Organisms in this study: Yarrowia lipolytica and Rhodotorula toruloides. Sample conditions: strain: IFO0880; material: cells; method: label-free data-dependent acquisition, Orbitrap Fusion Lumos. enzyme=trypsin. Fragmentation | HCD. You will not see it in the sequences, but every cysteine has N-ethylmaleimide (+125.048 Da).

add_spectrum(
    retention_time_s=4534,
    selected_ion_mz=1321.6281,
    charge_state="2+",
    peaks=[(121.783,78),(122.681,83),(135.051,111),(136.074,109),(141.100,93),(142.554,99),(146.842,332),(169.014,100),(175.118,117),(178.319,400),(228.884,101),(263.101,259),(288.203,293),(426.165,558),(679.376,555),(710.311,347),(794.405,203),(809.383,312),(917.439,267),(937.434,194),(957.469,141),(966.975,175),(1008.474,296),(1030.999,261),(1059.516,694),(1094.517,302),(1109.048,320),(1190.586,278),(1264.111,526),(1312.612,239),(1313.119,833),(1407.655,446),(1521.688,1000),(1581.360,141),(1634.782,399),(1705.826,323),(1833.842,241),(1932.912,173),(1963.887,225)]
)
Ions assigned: y1 +R at 175.118 | y2 +L at 288.203 | y5 +YVE at 679.376 | y6 +D at 794.405 | y7 +Y at 957.469 | y8 +H at 1094.517 | y11 +SPE at 1407.655 | y12 +N at 1521.688 | y13 +I at 1634.782 | y14 +A at 1705.826 | y15 +Q at 1833.842 | y15^2+ at 917.439 | y16 +V at 1932.912 | y16^2+ at 966.975 | y18^2+ +GA at 1030.999 | y19^2+ +G at 1059.516 | y20^2+ +V at 1109.048 | y21^2+ +Y at 1190.586 | y22^2+ +F at 1264.111 | b2 +DF at 263.101 | b3 +Y at 426.165 | b7 at 710.311 | b8 +V at 809.383 | b9 +Q at 937.434 | b10 +A at 1008.474 | b18 at 1963.887 | p-H2O^2+ at 1312.612 | p-NH3^2+ at 1313.119 | imm(Y) at 136.074
Sequence: DFYVGGAVQAINSPEHYDYVELR
Probability: 0.99
Modifications: none
Chemical formula: C120H172N30O38
Calculated monoisotopic mass: 2641.2449 Da
Mass error: -1.2 ppm
Explained intensity: 87%
Bond coverage: 17 of 22
Residues the ladder does not order: G6-A7, S13-E15, Y19-E21